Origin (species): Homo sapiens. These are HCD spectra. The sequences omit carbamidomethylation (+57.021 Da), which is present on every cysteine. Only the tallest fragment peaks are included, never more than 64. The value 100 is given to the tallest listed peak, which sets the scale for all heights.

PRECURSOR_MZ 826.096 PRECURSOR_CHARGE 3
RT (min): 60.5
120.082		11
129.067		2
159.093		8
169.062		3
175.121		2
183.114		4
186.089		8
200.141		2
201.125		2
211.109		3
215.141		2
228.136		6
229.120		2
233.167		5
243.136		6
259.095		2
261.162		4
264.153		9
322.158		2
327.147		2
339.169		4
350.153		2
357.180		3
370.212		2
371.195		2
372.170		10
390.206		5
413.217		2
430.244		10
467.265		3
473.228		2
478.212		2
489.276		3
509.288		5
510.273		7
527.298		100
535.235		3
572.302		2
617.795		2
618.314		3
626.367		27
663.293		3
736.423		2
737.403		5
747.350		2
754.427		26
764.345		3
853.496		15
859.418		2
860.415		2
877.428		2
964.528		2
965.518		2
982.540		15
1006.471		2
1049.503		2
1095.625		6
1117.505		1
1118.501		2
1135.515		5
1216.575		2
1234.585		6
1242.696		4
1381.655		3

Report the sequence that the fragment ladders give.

Precursor m/z = 826.096, charge = 3+, neutral mass = 2475.266 Da.

The y ladder begins at 19.018 (water plus a proton) and is read from the C-terminus:
y1 175.121: +156.103 = R
y 430.244: +255.123 = a gap that this step does not resolve
y 527.298: +97.054 = P
y 626.367: +99.069 = V
y 754.427: +128.060 = Q
y 853.496: +99.069 = V
y 982.540: +129.044 = E
y 1095.625: +113.085 = L/I
y 1242.696: +147.071 = F
Step from the last y ion to MH+: 1233.58 = a gap that this step does not resolve

b ladder, starting at 1.007 for a proton, read from the N-terminus:
b2 186.089: +185.082 = tentatively A + N, or G + Q, order unknown
b3 372.170: +186.081 = W
b4 535.235: +163.065 = Y
b5 663.293: +128.058 = Q
b6 764.345: +101.052 = T
b7 877.428: +113.083 = L/I
b8 1006.471: +129.043 = E
b9 1135.515: +129.044 = E
b10 1234.585: +99.070 = V
b11 1381.655: +147.070 = F

These steps get as far as [185.082]WYQTLEEVFLEVQVP[255.123]R, leaving the gaps open. L is written for L/I.

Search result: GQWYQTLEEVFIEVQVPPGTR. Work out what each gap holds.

The gap of 185.082 is GQ, calculated 185.080.
The gap of 255.123 is PGT, calculated 255.122.
The peptide's calculated mass is 2475.243 Da.

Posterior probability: 0.99
Matched peaks:
175.121	y1
430.244	y4
527.298	y5
264.153	y5^2
626.367	y6
754.427	y7
853.496	y8
982.540	y9
1095.625	y10
1242.696	y11
186.089	b2
372.170	b3
535.235	b4
663.293	b5
764.345	b6
877.428	b7
1006.471	b8
1135.515	b9
1234.585	b10
1381.655	b11
413.217	y4-NH3
509.288	y5-H2O
510.273	y5-NH3
736.423	y7-H2O
737.403	y7-NH3
964.528	y9-H2O
965.518	y9-NH3
169.062	b2-NH3
859.418	b7-H2O
1117.505	b9-H2O
1216.575	b10-H2O
200.141	internal-VQ-CO
201.125	internal-EV-CO
211.109	internal-EV-H2O
215.141	internal-TL
228.136	internal-VQ
229.120	internal-EV
233.167	internal-FI-CO
243.136	internal-LE
259.095	internal-EE
261.162	internal-FI
322.158	internal-WY-CO
339.169	internal-EVQ-H2O
350.153	internal-WY
357.180	internal-EVQ
390.206	internal-FIE
473.228	internal-TLEE
478.212	internal-QWY
489.276	internal-EVFI
120.082	immonium F
159.093	immonium W
860.415	b7-H2O isotope
1118.501	b9-H2O isotope